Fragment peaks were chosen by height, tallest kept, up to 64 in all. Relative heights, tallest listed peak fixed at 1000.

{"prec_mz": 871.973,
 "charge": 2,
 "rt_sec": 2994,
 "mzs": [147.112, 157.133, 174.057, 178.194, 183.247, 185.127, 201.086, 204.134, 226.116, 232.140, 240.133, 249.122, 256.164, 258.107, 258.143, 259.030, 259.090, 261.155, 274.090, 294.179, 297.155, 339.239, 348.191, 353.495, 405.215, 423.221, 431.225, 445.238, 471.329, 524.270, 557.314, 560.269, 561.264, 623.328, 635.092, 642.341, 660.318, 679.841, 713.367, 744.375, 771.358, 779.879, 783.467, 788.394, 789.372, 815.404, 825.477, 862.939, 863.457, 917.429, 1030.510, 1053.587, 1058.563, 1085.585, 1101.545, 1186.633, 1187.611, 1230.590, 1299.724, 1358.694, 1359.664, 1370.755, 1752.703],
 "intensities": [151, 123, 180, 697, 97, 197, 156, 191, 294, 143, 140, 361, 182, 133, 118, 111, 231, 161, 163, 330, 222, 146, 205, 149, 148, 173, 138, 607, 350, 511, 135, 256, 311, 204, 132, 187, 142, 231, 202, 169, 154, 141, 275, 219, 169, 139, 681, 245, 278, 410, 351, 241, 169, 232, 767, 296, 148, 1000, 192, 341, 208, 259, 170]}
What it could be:
- FPQALTSNTPLKPSNK [very high]
Mods: none; Intensity explained: 15%; Bonds covered: 8 of 15; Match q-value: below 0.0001; Organism: Homo sapiens; Precursor neutral mass: 1741.931 Da; Residues whose order the peaks leave open: F1-Q3, S7-T9, P10-K12, P13-S14
Peak labels: 147.112 is y1 | 261.155 is y2 | 445.238 is y4 | 783.467 is y7 | 863.457 is p-NH3++ | 1085.585 is y10 | 1186.633 is y11 | 1299.724 is y12 | 1370.755 is y13
Probably co-isolated: LAAEKEALEQVAEEGR/2 at m/z 871.95, with 185.127 is b2 | 232.140 is y2 | 256.164 is b3 | 642.341 is b6 | 917.429 is y8 | 1030.510 is y9 | 1101.545 is y10 | 1230.590 is y11

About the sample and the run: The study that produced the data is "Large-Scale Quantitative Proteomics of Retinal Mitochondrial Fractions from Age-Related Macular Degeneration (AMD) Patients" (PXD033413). The sample was sourced from Homo sapiens. The sample: material: retinal pigment epithelium, organelle-enriched fraction; clinical group: early AMD (Minnesota Grading System stage 2). Digestion of the proteins employed trypsin. The peptides were measured on Orbitrap Fusion Lumos.